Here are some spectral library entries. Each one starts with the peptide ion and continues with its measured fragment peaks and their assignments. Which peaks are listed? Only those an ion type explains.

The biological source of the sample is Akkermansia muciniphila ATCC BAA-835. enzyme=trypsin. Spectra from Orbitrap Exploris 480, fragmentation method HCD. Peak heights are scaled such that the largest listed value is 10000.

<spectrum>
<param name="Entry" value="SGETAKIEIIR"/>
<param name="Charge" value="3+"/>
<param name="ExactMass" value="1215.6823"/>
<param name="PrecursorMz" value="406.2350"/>
<Mz>102.05 117.07 145.06 159.08 175.12 187.07 200.14 270.11 274.10 288.12 288.20 386.26 401.29 421.78 463.30 472.30 527.82 530.33 536.82 556.33 565.33 643.41 771.51 842.55 943.59</Mz>
<y>2774 3847 4424 837 3292 1418 1926 754 796 792 1405 2953 3089 1933 755 4620 2738 6969 1693 2147 5169 10000 4186 2155 801</y>
<label>"imm E" "a2" "b2" "int. GE-28" "y1" "int. GE" "int. AK" "int. GET-18" "b3" "int. GET" "y2" "y6(2+)" "y3" "y7(2+)" "y8-18(2+)" "y8(2+)" "y9-18(2+)" "y4" "y9(2+)" "y10-18(2+)" "y10(2+)" "y5" "y6" "y7" "y8"</label>
</spectrum>
Confidence: 0.99

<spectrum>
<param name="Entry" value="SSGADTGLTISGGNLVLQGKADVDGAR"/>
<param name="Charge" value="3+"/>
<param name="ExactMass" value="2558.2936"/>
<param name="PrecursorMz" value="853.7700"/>
<Mz>214.08 232.09 303.13 303.18 517.27 632.30 689.30 703.34 772.34 785.42 828.94 885.48 888.45 936.00 992.54 1016.51 1021.06 1071.58 1111.59 1129.59 1228.66</Mz>
<y>1816 1581 1159 3583 1795 1079 1141 2125 1180 3324 10000 5708 4153 8813 1998 2554 4931 2652 3258 6926 2104</y>
<label>"b3-18" "b3" "b4" "y3" "y5" "y6" "b8" "y7" "b9-18" "y16(2+)" "y17(2+)" "y18(2+)" "y9" "y19(2+)" "y20(2+)" "y10" "y21(2+)" "y22(2+)" "y11-18" "y11" "y12"</label>
</spectrum>
Confidence: 0.99

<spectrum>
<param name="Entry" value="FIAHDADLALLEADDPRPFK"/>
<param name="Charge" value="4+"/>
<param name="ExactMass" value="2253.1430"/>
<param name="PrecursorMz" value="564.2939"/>
<Mz>110.07 120.08 129.10 147.11 199.18 215.14 227.18 243.13 322.70 391.23 431.14 473.24 528.76 537.76 594.31 644.39 650.85 770.35 874.44 883.43 945.48 954.47 1067.55 1074.52</Mz>
<y>737 2162 1321 698 1484 1490 724 1772 6143 688 676 1421 1665 2422 2607 10000 883 4331 964 3816 1812 4033 995 1495</y>
<label>"imm H" "imm F" "y1-18" "y1" "int. LL-28" "int. LE-28" "int. LL" "int. LE" "y5(2+)" "y3" "int. EADD" "y8(2+)" "y9-18(2+)" "y9(2+)" "y10(2+)" "y5" "y11(2+)" "b7" "y7" "b8" "y8" "b9" "b10" "y9"</label>
</spectrum>
Confidence: 0.99